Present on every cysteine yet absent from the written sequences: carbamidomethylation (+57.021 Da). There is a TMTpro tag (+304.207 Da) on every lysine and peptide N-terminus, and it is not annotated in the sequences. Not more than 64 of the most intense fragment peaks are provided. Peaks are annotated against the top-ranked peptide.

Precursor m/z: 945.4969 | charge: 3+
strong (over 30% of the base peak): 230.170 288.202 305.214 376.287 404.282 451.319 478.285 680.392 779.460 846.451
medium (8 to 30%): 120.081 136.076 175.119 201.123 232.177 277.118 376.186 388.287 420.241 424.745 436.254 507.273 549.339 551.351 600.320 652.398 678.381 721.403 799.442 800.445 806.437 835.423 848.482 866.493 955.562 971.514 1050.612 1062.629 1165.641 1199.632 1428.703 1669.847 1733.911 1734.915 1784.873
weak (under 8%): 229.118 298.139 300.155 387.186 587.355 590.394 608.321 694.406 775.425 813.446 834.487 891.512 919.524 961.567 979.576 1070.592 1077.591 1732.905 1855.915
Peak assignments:
y(1): 451.319
y(5): 955.562
y(5)(2+): 478.285
y(6): 1070.592
y(7): 1199.632
y(7)(2+): 600.320
y(9): 1428.703
y(11): 1669.847
y(11)(2+): 835.423
y(12): 1784.873
y(13): 1855.915
b(1): 404.282
b(2): 551.351
b(3): 680.392
b(4): 779.460
b(5): 866.493
b(6): 979.576
b(7): 1050.612
b(8): 1165.641
y(2)-17: 590.394
b(5)-18: 848.482
b(6)-18: 961.567
a(1): 376.287
a(3): 652.398
internal-SL: 201.123
internal-EV: 229.118
internal-FE: 277.118
internal-LAD: 300.155
internal-FEV: 376.186
internal-SLAD: 387.186
F immonium: 120.081
Y immonium: 136.076
cleaved tag: 305.214
Candidate: VFEVSLADLQNDEDNAYRK [confident, 99%]
Modifications: only the fixed ones; Theoretical neutral mass: 2833.4743 Da; Precursor error: -1.9 ppm; Share of listed intensity explained: 61%; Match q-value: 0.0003; From protein: Small ribosomal subunit protein eS1y (RPS3AB, Q42262); Location: 65-83
Probable second peptide in the scan: MLEQIGTPEALDLR (2+), giving y(1) 175.119, y(2) 288.202, b(2) 549.339, y(5) 587.355, b(3) 678.381, b(4) 806.437, y(7) 813.446, b(5) 919.524, y(9) 971.514, b(7) 1077.591

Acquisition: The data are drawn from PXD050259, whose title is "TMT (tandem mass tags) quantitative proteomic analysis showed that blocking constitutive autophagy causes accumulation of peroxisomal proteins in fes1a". Sample origin: Arabidopsis thaliana. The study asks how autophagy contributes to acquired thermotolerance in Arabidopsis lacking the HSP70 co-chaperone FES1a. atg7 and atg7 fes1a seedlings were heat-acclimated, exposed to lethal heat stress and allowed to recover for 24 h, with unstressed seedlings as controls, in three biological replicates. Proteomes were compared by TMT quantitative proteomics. Experimental condition: material: seedlings; medium: MS solid medium. Proteins were subjected to digestion with trypsin. Setup: Q Exactive HF, HCD.